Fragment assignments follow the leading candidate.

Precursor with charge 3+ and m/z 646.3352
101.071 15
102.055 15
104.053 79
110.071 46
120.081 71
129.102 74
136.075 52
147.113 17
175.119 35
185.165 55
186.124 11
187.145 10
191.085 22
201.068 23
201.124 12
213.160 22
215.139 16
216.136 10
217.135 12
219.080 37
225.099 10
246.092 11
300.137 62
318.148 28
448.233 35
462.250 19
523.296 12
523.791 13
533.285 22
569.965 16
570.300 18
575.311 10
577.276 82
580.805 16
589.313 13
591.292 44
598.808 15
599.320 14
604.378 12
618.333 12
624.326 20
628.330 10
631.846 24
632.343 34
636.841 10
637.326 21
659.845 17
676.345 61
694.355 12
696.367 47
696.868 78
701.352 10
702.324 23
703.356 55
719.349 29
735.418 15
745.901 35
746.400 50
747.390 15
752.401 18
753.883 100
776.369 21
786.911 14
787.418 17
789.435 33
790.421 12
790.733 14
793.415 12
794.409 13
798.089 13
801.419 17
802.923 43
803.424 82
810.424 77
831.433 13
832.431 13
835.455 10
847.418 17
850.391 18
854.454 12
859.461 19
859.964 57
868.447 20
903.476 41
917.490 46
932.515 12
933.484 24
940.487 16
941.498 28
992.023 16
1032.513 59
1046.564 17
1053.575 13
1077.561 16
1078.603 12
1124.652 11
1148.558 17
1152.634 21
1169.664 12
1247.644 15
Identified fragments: y1+ 175.119, y4+ 448.233, y5+ 577.276, y6+ 676.345, y7+ 789.435, y9+ 917.490, y10+ 1032.513, y11++ 580.805, y12+ 1247.644, y12++ 624.326, y13++ 659.845, y14++ 703.356, y15++ 753.883, y16++ 810.424, y17++ 859.964, y18++ 903.476, b2+ 219.080, b3+ 318.148, b12+ 1148.558, y14-H2O++ 694.355, y16-H2O++ 801.419, b2-H2O+ 201.068, b3-H2O+ 300.137, a2+ 191.085, Imm-E 102.055, Imm-M 104.053
Assignment: MSVLTSASKDGALVEAVCR
P(correct): 99%
Mods: none; Precursor error: +4.1 ppm; Intensity explained: 39%; Backbone bonds with an ion: 15 of 18; Protein: DUF374 domain-containing protein (Amuc_1640, B2UM16); Organism: Akkermansia muciniphila; Measured neutral mass: 1935.984 Da; Order taken from the database: G11-A12, A16-C18

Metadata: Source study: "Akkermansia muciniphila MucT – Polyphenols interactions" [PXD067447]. The biological material was derived from Akkermansia muciniphila ATCC BAA-835. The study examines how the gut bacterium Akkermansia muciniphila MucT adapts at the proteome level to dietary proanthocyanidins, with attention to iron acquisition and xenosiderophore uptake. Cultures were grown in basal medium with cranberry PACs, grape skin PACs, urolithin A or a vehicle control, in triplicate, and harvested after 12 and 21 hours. Sample conditions: strain: MucT (ATCC BAA-835); material: cells; medium: basal medium; treatment: vehicle control; time: 21 h. The digest was prepared with trypsin. Fragmentation by HCD; spectra measured on Orbitrap Exploris 480.